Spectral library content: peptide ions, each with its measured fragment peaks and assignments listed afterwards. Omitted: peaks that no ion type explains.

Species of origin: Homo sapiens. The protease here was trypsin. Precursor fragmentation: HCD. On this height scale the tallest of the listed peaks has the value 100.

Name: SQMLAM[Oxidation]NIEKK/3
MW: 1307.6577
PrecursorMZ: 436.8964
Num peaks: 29
129.103 72 y1-H2O
130.088 15 y1-NH3
147.114 38 y1
198.089 7 b2-H2O
199.073 15 b2-NH3
216.100 78 b2
217.138 100 int. ML-CO
219.083 8 int. AM[Oxidation]
245.134 18 int. ML
257.200 7 y2-H2O
275.209 40 y2
316.174 10 int. MLA
375.174 9 int. M[Oxidation]NI
386.244 14 y3-H2O
389.714 16 y6++
393.232 12 y7-CH4SO++
404.253 29 y3
425.232 49 y7++
481.775 35 y8++
515.295 15 y9-CH4SO++
515.796 16 y9-CH4SO++ 13C
517.343 12 y4
547.297 45 y9++
602.813 9 y10-NH3++
614.349 11 y5-NH3
631.384 37 y5
778.422 16 y6
785.455 52 y7-CH4SO
849.452 59 y7
Match probability: 99%

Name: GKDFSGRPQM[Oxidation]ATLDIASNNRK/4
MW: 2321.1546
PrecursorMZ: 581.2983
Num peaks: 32
129.102 100 y1-H2O
130.086 9 y1-NH3
147.113 9 y1
169.097 8 b2-NH3
186.123 37 b2
201.123 11 int. LD-CO
229.120 9 int. LD
235.108 24 int. FS
301.150 21 b3
330.166 7 int. TLD
345.190 19 y6++
401.733 17 y7++
459.244 7 y8++
514.278 7 y4-NH3
531.302 11 y4
560.765 7 b10++
566.310 7 y10++
577.049 6 parent-NH3++++
596.291 11 b11++
601.310 9 y5-NH3
618.332 75 y5
637.802 7 b12-H2O++
638.307 9 b12-H2O++ 13C
646.807 21 b12++
674.686 13 y18+++
689.368 78 y6
713.024 17 y19+++
713.357 29 y19+++ 13C
760.861 69 b14++
802.454 22 y7
817.417 8 b15++
917.484 31 y8
Match probability: 99%

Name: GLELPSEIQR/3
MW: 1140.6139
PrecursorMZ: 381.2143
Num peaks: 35
143.119 100 a2
157.098 6 int. PS-CO
158.094 3 y1-NH3
167.083 6 int. PS-H2O
171.114 40 b2
175.120 35 y1
185.093 7 int. PS
199.073 5 int. SE-H2O
208.636 4 y3++
215.141 38 int. LE-CO
217.083 2 int. SE
225.123 6 int. LE-H2O
242.152 3 int. IQ
243.135 9 int. LE
285.170 4 y2-H2O
286.153 20 y2-NH3
296.126 10 int. PSE-H2O
300.157 32 b3
303.180 54 y2
314.136 7 int. PSE
356.193 8 y6-H2O++
365.201 37 y6++
385.248 5 a4
399.236 4 y3-NH3
413.242 10 b4
416.265 65 y3
482.303 3 a5
510.299 4 b5
527.298 14 y4-H2O
545.308 35 y4
579.315 2 b6-H2O
614.331 12 y5-H2O
632.341 46 y5
711.383 19 y6-H2O
729.394 37 y6
Match probability: 99%

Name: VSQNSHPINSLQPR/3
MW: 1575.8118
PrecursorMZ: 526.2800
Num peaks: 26
110.072 17 Imm-H
159.113 25 a2
175.119 4 y1
187.108 18 b2
216.100 7 int. SQ
225.099 7 int. SH
255.146 3 y2-NH3
272.172 24 y2
339.143 4 int. NSH
383.204 5 y3-NH3
400.232 4 y3
462.767 5 y8++
513.314 5 y4
522.297 6 y9-H2O++
600.345 17 y5
623.324 8 y11-NH3++
631.836 16 y11++
632.335 23 y11++ 13C
686.858 7 y12-H2O++
687.355 44 y12-NH3++
695.866 8 y12++
714.394 15 y6
730.373 5 y13-H2O++
730.873 19 y13-NH3++
739.380 79 y13++
924.529 100 y8
Match probability: 99%